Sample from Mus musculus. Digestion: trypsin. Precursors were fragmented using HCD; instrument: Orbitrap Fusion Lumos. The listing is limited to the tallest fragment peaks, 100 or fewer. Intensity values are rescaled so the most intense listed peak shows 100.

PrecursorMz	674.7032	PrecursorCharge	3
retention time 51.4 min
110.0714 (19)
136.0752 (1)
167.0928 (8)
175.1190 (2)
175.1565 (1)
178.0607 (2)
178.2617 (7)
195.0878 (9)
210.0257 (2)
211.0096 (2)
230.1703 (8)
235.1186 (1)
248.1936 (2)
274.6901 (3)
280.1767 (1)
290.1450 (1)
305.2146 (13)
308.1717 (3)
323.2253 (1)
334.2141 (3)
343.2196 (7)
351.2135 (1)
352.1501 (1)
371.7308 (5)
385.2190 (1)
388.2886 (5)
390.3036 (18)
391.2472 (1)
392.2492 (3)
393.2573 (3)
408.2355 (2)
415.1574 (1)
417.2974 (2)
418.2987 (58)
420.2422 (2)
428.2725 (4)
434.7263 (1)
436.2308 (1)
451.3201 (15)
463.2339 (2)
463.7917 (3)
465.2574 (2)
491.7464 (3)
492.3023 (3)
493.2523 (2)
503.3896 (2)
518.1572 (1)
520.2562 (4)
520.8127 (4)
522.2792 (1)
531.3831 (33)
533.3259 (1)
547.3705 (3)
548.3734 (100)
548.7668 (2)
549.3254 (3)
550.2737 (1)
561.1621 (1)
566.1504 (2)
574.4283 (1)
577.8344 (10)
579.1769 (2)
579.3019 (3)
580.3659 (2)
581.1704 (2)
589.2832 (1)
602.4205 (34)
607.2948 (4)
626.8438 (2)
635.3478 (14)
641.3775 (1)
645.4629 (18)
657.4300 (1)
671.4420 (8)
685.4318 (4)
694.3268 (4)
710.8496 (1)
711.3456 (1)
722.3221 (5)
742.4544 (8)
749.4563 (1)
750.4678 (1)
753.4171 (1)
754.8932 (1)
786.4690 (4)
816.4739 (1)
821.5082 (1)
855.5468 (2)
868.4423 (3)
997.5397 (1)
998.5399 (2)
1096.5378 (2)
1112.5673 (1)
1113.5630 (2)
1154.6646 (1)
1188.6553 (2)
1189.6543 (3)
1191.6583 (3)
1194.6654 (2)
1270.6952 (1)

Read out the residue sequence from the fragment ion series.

With m/z 674.7032 and charge 3+, the precursor has a neutral mass of 2021.088 Da.

Stepping through the y ions from the C-terminus, beginning from water plus a proton (19.018):
y1 451.3201: +432.3023 = K(+304.21)
y2 548.3734: +97.0533 = P
y3 685.4318: +137.0584 = H
y4 742.4544: +57.0226 = G
y 1154.6646: +412.2102 = a gap that this step does not resolve
Step from the last y ion to MH+: 867.43 = a gap that this step does not resolve

b ladder from the N-terminus, baseline proton = 1.007:
b1 418.2987: +417.2914 = L/I with the terminal +304.21
b2 531.3831: +113.0844 = L/I
b3 602.4205: +71.0374 = A
b4 753.4171: +150.9966 = C(+47.98)
b5 868.4423: +115.0252 = D
b 1096.5378: +228.0955 = a gap that could be D + L/I, or E + V, or M + P, or N + N

Given the precursor mass, the b ion at 1096.5378 and the y ion at 742.4544 break bonds that are 184.11 apart: a gap that could be A + L/I

Reading, N- to C-terminus: [+304.2071]-LLAC[+47.9847]D<228.0955><184.11>GHPK[+304.2071] (unresolved stretches are given as masses). L = Leu or Ile.

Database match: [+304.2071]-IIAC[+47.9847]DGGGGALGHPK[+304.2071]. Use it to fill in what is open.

The gap of 228.0955 is GGGG, calculated 228.086.
The gap of 184.11 is AL, calculated 184.121.
The whole peptide comes to 2021.086 Da, against 2021.088 measured.

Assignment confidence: 0.90
Explained peaks:
y1	451.3201
y2	548.3734
y2++	274.6901
y3	685.4318
y3++	343.2196
y4	742.4544
y4++	371.7308
y5++	428.2725
y6++	463.7917
y7++	492.3023
y8++	520.8127
y9++	549.3254
y10	1154.6646
y10++	577.8344
y11++	635.3478
y12++	710.8496
b1	418.2987
b2	531.3831
b3	602.4205
b4	753.4171
b5	868.4423
b9	1096.5378
a1	390.3036
a2	503.3896
a3	574.4283
internal GH-CO	167.0928
internal GH	195.0878
internal HP	235.1186
internal LGH	308.1717
imm(H)	110.0714
whole tag	305.2146
y12++ isotope	711.3456